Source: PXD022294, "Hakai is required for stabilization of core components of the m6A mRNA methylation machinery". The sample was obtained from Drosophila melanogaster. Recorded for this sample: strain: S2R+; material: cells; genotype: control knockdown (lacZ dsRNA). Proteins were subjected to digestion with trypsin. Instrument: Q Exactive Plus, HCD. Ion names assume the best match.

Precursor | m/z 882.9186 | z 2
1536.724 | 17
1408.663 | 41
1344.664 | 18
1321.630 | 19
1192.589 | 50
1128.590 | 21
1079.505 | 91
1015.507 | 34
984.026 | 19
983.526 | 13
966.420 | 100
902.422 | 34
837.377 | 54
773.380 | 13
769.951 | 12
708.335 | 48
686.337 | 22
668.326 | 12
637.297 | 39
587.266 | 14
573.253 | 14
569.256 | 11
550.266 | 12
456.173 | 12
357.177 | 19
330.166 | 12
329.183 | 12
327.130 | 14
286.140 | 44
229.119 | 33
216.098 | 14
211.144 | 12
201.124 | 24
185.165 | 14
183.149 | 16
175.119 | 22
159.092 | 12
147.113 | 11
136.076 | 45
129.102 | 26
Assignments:
175.119,y1
550.266,y4
637.297,y5
708.335,y6
837.377,y7
966.420,y8
1079.505,y9
1192.589,y10
1321.630,y11
1408.663,y12
1536.724,y14
229.119,b2
286.140,b3
357.177,b4
573.253,b6
686.337,b7
773.380,y7-CH4SO
902.422,y8-CH4SO
1015.507,y9-CH4SO
1128.590,y10-CH4SO
1344.664,y12-CH4SO
668.326,b7-H2O
201.124,a2
329.183,a4
216.098,internal GAS
330.166,internal SQ[Deamidated]L
Candidates:
1) VEGASQ[Deamidated]LLEEASDM[Oxidation]LR: confident, 99%
Chemical formula: C72H121N19O30S
Share of listed intensity explained: 78%
Protein's organism: Drosophila melanogaster
Measured neutral mass: 1763.823 Da
Stretches of unproven order: V1-E2, D13-L15